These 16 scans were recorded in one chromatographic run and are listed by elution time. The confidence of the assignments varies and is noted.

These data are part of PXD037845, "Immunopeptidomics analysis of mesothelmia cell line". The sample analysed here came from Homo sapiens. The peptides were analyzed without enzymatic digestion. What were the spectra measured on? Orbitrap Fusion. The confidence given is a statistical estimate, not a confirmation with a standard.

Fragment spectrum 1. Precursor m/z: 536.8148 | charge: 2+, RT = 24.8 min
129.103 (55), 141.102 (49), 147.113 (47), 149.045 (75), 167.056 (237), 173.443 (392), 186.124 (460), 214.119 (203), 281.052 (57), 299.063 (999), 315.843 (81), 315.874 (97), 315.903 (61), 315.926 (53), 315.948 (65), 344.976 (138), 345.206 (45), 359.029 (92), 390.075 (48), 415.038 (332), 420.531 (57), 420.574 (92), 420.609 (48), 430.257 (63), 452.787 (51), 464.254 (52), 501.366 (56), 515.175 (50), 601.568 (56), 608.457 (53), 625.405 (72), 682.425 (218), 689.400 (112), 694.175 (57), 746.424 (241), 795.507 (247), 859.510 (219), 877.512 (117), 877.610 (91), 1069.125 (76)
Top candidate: NVIGPKGM(ox)LK (prob. 99%)
Mods: oxidation on M8
Calculated monoisotopic mass: 1071.6111 Da
Explained intensity: 36%
Bonds covered: 5 of 9
Taxon: Homo sapiens
Stretches of unproven order: N1-V2, P5-K6, G7-L9
Assigned peaks: y1-H2O at 129.103, y1 at 147.113, a2 at 186.124, b2 at 214.119, y6++ at 345.206, y8++ at 430.257, y4 at 464.254, y6-CH4SO at 625.405, y7-CH4SO at 682.425, y6 at 689.400, y7 at 746.424, y8-CH4SO at 795.507, y8 at 859.510

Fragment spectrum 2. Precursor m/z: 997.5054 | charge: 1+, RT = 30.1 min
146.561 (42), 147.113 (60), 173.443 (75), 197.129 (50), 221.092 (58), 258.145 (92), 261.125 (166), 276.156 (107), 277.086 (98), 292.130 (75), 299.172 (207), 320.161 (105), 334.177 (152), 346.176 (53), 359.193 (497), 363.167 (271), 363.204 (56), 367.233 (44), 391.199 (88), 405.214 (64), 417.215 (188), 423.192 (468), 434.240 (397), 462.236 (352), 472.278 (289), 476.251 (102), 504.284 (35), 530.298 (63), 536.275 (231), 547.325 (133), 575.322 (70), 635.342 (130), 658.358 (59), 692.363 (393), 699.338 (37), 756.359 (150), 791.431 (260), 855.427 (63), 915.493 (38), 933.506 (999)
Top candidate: AAVGYIM(ox)EK (prob. 99%)
Mods: oxidation on M7
Calculated monoisotopic mass: 996.4950 Da
Explained intensity: 78%
Bonds covered: 7 of 8
Taxon: Homo sapiens
Stretches of unproven order: none
Assigned peaks: y1 at 147.113, y2-H2O at 258.145, y2 at 276.156, b4 at 299.172, int(VGY) at 320.161, int(GYI) at 334.177, y3-CH4SO at 359.193, int(AVGY) at 391.199, y3 at 423.192, a5 at 434.240, b5 at 462.236, y4-CH4SO at 472.278, y4 at 536.275, a6 at 547.325, b6 at 575.322, y5-CH4SO at 635.342, b7-CH4SO at 658.358, y6-CH4SO at 692.363, y5 at 699.338, y6 at 756.359, y7-CH4SO at 791.431, y7 at 855.427, p-CH4SO at 933.506

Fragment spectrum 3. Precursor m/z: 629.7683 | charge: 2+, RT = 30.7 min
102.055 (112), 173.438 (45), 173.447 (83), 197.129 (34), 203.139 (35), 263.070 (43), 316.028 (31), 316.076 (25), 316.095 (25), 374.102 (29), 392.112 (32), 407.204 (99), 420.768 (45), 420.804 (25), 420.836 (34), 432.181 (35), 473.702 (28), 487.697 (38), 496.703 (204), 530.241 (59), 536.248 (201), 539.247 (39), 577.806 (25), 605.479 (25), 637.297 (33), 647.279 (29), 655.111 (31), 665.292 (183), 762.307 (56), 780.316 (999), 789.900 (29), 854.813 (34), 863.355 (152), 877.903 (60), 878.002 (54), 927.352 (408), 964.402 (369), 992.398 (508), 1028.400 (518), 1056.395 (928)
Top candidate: RSYEEDM(ox)EIA (prob. 99%)
Mods: oxidation on M7
Calculated monoisotopic mass: 1257.5183 Da
Explained intensity: 76%
Bonds covered: 6 of 9
Taxon: Homo sapiens
Stretches of unproven order: R1-Y3, I9-A10
Assigned peaks: immonium E at 102.055, y2 at 203.139, int(DM(ox)) at 263.070, int(EDM(ox)-H2O) at 374.102, int(EDM(ox)) at 392.112, b3 at 407.204, b4 at 536.248, a5 at 637.297, b5-H2O at 647.279, b5 at 665.292, b6-H2O at 762.307, b6 at 780.316, b7-CH4SO at 863.355, b7 at 927.352, b8-CH4SO at 992.398, a8 at 1028.400, b8 at 1056.395

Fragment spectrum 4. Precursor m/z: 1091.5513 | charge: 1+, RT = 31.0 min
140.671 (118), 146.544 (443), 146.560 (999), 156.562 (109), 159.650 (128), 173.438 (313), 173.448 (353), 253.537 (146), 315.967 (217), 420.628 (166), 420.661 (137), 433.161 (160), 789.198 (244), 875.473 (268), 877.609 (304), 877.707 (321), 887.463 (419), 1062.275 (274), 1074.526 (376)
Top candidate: SESELGRKW (prob. 90%)
Mods: none
Calculated monoisotopic mass: 1090.5407 Da
Explained intensity: 22%
Bonds covered: 3 of 8
Taxon: Homo sapiens
Stretches of unproven order: S1-E2, S3-E4, L5-K8
Assigned peaks: b4 at 433.161, y7 at 875.473, b8 at 887.463, p-NH3 at 1074.526

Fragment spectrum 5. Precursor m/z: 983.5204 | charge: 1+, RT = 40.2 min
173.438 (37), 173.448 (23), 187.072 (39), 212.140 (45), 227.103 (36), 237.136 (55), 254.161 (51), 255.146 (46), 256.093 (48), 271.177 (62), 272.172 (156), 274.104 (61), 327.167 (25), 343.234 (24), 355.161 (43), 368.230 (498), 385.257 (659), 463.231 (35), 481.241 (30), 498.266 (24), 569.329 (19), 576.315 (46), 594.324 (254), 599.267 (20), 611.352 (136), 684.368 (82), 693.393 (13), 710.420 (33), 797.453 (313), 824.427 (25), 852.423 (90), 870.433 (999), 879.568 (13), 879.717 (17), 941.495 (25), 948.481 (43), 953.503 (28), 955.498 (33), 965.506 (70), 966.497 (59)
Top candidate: GESVPEPRI (prob. 99%)
Mods: none
Calculated monoisotopic mass: 982.5084 Da
Explained intensity: 44%
Bonds covered: 5 of 8
Taxon: Homo sapiens
Stretches of unproven order: G1-E2, P5-E6, P7-R8
Assigned peaks: b2 at 187.072, int(PE) at 227.103, int(PR) at 254.161, b3 at 274.104, b4-H2O at 355.161, y3 at 385.257, y5-NH3 at 594.324, b6 at 599.267, y5 at 611.352, y6-NH3 at 693.393, y6 at 710.420, y7 at 797.453, a8 at 824.427, b8 at 852.423, p-H2O at 965.506, p-NH3 at 966.497

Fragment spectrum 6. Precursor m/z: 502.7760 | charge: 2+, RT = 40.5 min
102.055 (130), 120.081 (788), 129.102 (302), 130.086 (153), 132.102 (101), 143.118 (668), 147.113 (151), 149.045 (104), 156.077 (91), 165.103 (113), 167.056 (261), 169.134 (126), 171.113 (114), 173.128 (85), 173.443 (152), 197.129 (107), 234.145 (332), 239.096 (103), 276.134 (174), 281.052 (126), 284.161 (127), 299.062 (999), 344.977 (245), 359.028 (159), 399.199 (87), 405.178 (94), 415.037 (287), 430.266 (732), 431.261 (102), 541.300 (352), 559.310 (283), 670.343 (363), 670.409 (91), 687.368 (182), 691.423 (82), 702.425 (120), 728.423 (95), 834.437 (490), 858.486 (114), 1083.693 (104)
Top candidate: GIFQEPVSK (prob. 99%)
Mods: none
Calculated monoisotopic mass: 1003.5338 Da
Explained intensity: 61%
Bonds covered: 6 of 8
Taxon: Homo sapiens
Stretches of unproven order: G1-I2, P6-V7
Assigned peaks: immonium E at 102.055, immonium F at 120.081, y1-H2O at 129.102, y1-NH3 at 130.086, a2 at 143.118, y1 at 147.113, int(PV-CO) at 169.134, b2 at 171.113, int(PV) at 197.129, y2 at 234.145, int(FQ) at 276.134, int(PVS) at 284.161, int(FQE) at 405.178, y4 at 430.266, y5-H2O at 541.300, y5 at 559.310, y6-NH3 at 670.343, y6 at 687.368, y7 at 834.437

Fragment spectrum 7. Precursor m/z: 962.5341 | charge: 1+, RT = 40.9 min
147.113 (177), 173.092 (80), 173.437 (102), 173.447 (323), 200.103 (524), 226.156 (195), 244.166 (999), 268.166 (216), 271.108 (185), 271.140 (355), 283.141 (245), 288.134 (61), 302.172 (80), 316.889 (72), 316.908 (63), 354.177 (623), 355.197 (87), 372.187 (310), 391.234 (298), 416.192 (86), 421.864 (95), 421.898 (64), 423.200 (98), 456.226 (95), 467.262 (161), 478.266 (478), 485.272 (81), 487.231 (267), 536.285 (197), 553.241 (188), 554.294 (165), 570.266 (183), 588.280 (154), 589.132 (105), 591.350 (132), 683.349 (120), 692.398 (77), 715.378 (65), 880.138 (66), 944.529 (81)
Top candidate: AQATISFPK (prob. 99%)
Mods: none
Calculated monoisotopic mass: 961.5233 Da
Explained intensity: 61%
Bonds covered: 7 of 8
Taxon: Homo sapiens
Stretches of unproven order: A1-Q2
Assigned peaks: y1 at 147.113, int(AT) at 173.092, b2 at 200.103, y2-H2O at 226.156, y2 at 244.166, b3 at 271.140, int(TIS) at 302.172, b4-H2O at 354.177, b4 at 372.187, y3 at 391.234, b5-H2O at 467.262, y4 at 478.266, b5 at 485.272, b6-H2O at 554.294, y5 at 591.350, y6 at 692.398, p-H2O at 944.529

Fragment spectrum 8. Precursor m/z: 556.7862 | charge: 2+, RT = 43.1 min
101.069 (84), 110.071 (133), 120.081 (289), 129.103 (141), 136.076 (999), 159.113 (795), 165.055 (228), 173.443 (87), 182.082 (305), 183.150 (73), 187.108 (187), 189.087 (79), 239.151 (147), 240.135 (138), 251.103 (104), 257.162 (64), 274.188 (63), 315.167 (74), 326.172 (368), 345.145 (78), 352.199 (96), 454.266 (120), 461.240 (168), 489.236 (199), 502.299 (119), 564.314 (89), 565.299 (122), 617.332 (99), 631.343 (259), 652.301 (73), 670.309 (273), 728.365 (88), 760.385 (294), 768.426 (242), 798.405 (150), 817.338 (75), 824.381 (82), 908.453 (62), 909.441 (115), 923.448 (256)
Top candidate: SVQKPLDYY (prob. 99%)
Mods: none
Calculated monoisotopic mass: 1111.5550 Da
Explained intensity: 55%
Bonds covered: 5 of 8
Taxon: Homo sapiens
Stretches of unproven order: S1-V2, P5-D7
Assigned peaks: immonium Y at 136.076, a2 at 159.113, y1 at 182.082, b2 at 187.108, int(QK) at 257.162, b3 at 315.167, int(PLD) at 326.172, y2 at 345.145, int(KPLD) at 454.266, int(PLDY) at 489.236, y5-H2O at 652.301, y5 at 670.309, b7 at 768.426, y6 at 798.405, y7-H2O at 908.453, y7-NH3 at 909.441
Probably co-isolated: STYEELDRV (2+, m/z 556.27): b2 at 189.087, y2 at 274.188, y4 at 502.299, y5 at 631.343, y6 at 760.385, y7 at 923.448

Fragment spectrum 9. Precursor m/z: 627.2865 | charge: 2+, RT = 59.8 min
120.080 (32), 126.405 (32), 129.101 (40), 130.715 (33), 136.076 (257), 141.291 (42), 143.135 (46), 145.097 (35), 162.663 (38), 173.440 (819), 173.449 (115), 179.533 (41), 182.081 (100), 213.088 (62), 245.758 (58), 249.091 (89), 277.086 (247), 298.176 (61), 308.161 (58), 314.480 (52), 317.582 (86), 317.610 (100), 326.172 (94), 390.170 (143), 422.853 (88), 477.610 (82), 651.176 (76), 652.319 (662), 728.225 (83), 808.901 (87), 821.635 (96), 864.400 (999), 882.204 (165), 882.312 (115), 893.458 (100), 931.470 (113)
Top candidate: M(ox)ELPDYRQW (prob. 90%)
Mods: oxidation on M1
Calculated monoisotopic mass: 1252.5547 Da
Explained intensity: 48%
Bonds covered: 3 of 8
Taxon: Homo sapiens
Stretches of unproven order: M1-E2, P4-D5, Y6-W9
Assigned peaks: immonium Y at 136.076, b2-CH4SO at 213.088, a2 at 249.091, b2 at 277.086, b3-CH4SO at 326.172, b3 at 390.170, y4 at 652.319, y6 at 864.400

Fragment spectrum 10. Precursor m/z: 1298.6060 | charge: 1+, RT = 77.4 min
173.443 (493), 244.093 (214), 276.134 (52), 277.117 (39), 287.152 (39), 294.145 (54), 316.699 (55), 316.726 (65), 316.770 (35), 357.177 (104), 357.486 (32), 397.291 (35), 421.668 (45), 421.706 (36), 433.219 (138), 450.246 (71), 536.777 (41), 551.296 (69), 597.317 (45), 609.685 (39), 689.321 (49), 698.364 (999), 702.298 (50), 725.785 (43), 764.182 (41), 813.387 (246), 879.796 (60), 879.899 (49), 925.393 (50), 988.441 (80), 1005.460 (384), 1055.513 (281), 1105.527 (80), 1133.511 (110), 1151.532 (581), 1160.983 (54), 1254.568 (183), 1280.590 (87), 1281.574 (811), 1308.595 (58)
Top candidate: NEIEDTFRQF (prob. 99%)
Mods: none
Calculated monoisotopic mass: 1297.5939 Da
Explained intensity: 62%
Bonds covered: 8 of 9
Taxon: Homo sapiens
Stretches of unproven order: N1-E2
Assigned peaks: b2 at 244.093, y2-H2O at 276.134, y2 at 294.145, b3 at 357.177, y3 at 450.246, y4 at 597.317, y5 at 698.364, b6 at 702.298, y6 at 813.387, y7-NH3 at 925.393, b8-NH3 at 988.441, b8 at 1005.460, y8 at 1055.513, a9 at 1105.527, b9 at 1133.511, p-H2O at 1280.590, p-NH3 at 1281.574

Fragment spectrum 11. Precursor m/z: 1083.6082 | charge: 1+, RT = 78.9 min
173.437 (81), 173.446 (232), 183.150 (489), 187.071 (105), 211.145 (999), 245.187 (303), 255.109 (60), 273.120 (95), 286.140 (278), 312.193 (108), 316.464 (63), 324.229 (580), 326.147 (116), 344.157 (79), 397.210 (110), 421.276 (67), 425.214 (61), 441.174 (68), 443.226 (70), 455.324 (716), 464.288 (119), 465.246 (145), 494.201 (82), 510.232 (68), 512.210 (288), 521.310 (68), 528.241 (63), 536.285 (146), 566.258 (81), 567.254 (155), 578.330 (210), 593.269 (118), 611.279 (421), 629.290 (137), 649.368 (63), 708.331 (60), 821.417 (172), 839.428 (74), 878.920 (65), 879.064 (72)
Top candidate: GEVAGGGTPLLI (prob. 90%)
Mods: none
Calculated monoisotopic mass: 1082.5972 Da
Explained intensity: 44%
Bonds covered: 5 of 11
Taxon: Homo sapiens
Stretches of unproven order: G1-E2, A4-G7, P9-L10
Assigned peaks: b2 at 187.071, y2 at 245.187, int(GGGT) at 273.120, b3 at 286.140, int(TPL) at 312.193, int(PLL) at 324.229, y4 at 455.324, b7-H2O at 510.232, b7 at 528.241, b8-H2O at 611.279, b8 at 629.290, b9-H2O at 708.331, b10-H2O at 821.417, b10 at 839.428

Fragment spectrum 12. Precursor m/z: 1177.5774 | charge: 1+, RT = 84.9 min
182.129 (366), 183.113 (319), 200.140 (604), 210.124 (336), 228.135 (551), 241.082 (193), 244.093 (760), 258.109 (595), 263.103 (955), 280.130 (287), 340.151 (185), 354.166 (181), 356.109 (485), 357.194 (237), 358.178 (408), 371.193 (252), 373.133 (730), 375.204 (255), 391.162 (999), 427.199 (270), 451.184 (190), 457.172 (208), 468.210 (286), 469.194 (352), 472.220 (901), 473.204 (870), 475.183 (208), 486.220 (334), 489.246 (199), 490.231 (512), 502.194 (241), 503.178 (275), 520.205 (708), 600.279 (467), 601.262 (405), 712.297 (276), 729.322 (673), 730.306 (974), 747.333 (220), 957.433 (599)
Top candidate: QVFDQELDAL (prob. 90%)
Mods: none
Calculated monoisotopic mass: 1176.5663 Da
Explained intensity: 46%
Bonds covered: 4 of 9
Taxon: Homo sapiens
Stretches of unproven order: Q1-V2, Q5-E6, L7-L10
Assigned peaks: a2 at 200.140, b2 at 228.135, int(QEL) at 371.193, int(DQE) at 373.133, b3 at 375.204, int(FDQ) at 391.162, int(DQEL) at 486.220, b4 at 490.231, int(FDQE) at 520.205, b5-H2O at 600.279, b5-NH3 at 601.262, b6-H2O at 729.322, b6-NH3 at 730.306, b6 at 747.333, b8-H2O at 957.433

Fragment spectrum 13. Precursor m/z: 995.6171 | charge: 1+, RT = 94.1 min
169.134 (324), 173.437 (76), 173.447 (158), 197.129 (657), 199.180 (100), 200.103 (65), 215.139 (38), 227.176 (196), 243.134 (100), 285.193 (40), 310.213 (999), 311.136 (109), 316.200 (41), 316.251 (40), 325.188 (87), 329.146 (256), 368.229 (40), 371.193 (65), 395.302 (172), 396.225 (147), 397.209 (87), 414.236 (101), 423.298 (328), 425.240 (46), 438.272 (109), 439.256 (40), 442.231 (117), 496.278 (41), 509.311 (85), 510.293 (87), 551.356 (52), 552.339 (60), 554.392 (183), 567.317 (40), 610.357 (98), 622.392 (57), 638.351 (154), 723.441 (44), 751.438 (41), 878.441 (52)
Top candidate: IEAGAPVLLI (prob. 90%)
Mods: none
Calculated monoisotopic mass: 994.6063 Da
Explained intensity: 21%
Bonds covered: 5 of 9
Taxon: Homo sapiens
Stretches of unproven order: I1-E2, A3-G4, P6-V7
Assigned peaks: a2 at 215.139, y2-H2O at 227.176, b2 at 243.134, b4 at 371.193, a5 at 414.236, b5 at 442.231, y5 at 554.392, a7 at 610.357, b7 at 638.351, a8 at 723.441, b8 at 751.438

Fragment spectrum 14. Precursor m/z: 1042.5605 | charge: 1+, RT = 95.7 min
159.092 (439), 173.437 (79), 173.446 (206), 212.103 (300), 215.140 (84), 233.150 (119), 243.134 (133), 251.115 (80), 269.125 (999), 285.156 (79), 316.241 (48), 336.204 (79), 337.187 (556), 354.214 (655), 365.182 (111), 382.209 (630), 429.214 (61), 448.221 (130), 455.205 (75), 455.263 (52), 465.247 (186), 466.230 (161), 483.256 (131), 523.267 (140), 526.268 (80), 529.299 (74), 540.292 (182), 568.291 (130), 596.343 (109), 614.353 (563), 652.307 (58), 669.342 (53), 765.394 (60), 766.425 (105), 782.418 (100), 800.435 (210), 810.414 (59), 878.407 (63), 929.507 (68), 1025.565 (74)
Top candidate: LEWPNGITI (prob. 65%); IEWPNGITL (prob. 35%)
Assigned peaks for the first candidate: immonium W at 159.092, a2 at 215.140, y2 at 233.150, b2 at 243.134, int(PNG) at 269.125, int(NGI) at 285.156, int(PNGI) at 382.209, b3 at 429.214, int(WPNG) at 455.205, int(PNGIT) at 483.256, b4 at 526.268, y6-H2O at 596.343, y6 at 614.353, y7-H2O at 782.418, y7 at 800.435, b7 at 810.414

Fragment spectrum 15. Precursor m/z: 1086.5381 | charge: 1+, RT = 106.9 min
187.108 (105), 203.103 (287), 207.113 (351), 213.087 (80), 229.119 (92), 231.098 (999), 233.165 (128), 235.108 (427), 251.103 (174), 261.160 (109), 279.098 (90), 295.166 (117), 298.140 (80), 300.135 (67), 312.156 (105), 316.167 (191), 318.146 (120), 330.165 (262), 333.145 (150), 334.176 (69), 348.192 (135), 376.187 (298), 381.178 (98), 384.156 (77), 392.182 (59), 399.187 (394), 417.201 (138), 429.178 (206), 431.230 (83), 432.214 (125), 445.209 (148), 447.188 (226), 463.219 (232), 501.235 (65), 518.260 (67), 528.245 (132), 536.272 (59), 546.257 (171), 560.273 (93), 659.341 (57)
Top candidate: TEVSFLDYI (prob. 99%)
Mods: none
Calculated monoisotopic mass: 1085.5281 Da
Explained intensity: 50%
Bonds covered: 4 of 8
Taxon: Homo sapiens
Stretches of unproven order: T1-E2, F5-D7, Y8-I9
Assigned peaks: a2 at 203.103, b2 at 231.098, y2 at 295.166, int(VSF-H2O) at 316.167, b3 at 330.165, int(VSF) at 334.176, int(SFL) at 348.192, int(FLD) at 376.187, y3-H2O at 392.182, b4-H2O at 399.187, b4 at 417.201, int(EVSF) at 463.219, b5-H2O at 546.257, b6-H2O at 659.341

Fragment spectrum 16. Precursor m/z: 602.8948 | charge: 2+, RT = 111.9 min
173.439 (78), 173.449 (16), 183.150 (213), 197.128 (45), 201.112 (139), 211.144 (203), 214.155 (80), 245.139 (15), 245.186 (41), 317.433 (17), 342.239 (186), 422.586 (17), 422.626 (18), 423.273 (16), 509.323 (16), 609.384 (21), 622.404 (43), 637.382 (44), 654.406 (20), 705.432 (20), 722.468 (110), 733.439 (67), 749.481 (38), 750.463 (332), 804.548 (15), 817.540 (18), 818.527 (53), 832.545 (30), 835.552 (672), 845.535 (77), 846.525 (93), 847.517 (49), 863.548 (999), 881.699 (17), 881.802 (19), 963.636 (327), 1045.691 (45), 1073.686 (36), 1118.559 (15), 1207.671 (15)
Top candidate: QIPRAALLPLL (prob. 99%)
Mods: none
Calculated monoisotopic mass: 1203.7703 Da
Explained intensity: 85%
Bonds covered: 6 of 10
Taxon: Homo sapiens
Stretches of unproven order: Q1-I2, P3-A6
Assigned peaks: int(IP-CO) at 183.150, int(IP) at 211.144, a2 at 214.155, y2 at 245.186, y3 at 342.239, b8-H2O++ at 423.273, int(PRAAL) at 509.323, a6 at 609.384, int(PRAALL) at 622.404, b6 at 637.382, a7 at 722.468, b7-NH3 at 733.439, b7 at 750.463, a8 at 835.552, b8-H2O at 845.535, b8-NH3 at 846.525, b8 at 863.548, y9 at 963.636, a10 at 1045.691, b10 at 1073.686